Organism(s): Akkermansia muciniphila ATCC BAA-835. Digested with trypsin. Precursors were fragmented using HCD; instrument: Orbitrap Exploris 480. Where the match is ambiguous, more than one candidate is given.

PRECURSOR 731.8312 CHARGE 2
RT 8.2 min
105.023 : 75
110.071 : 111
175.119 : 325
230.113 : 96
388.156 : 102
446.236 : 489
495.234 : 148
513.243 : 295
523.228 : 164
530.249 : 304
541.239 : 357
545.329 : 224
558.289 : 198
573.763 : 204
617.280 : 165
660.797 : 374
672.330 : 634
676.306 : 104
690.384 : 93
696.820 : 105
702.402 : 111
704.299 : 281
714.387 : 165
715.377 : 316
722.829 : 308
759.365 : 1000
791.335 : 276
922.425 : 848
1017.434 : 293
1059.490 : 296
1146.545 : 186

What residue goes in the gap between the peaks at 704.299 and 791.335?
A residue mass of 87.032, that of serine (S), matches the observed gap of 87.036.

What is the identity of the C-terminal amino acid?
The residue is arginine (R).

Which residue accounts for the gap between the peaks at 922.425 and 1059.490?
Delta = 137.065; match: histidine (H) (residue mass 137.059).

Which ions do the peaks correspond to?
175.119 [y1 +R], 446.236 [y4 +PSS], 672.330 [y6 +PE], 759.365 [y7 +S], 922.425 [y8 +Y], 1059.490 [y9 +H], 530.249 [y9^2], 573.763 [y10^2 +S], 617.280 [y11^2 +S], 660.797 [y12^2 +S], 230.113 [b3 +AAS], 541.239 [b6 +SSH], 704.299 [b7 +Y], 791.335 [b8 +S], 1017.434 [b10 +PE], 523.228 [b6-18], 513.243 [a6], 676.306 [a7], 722.829 [p-18^2], 110.071 [Imm-H]

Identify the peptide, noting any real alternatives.
AASSSHYSPEPSSR
Reliability: secure, 99%

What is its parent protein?
Rhomboid family protein (Amuc_0787, B2UQ86), residues 237 to 250.

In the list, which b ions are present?
b3, b6, b7, b8 and b10.

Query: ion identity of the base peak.
At m/z 759.365 the ion is y7, which denotes the last 7 residues (SPEPSSR), charge 1+.

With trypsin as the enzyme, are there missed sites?
There are none.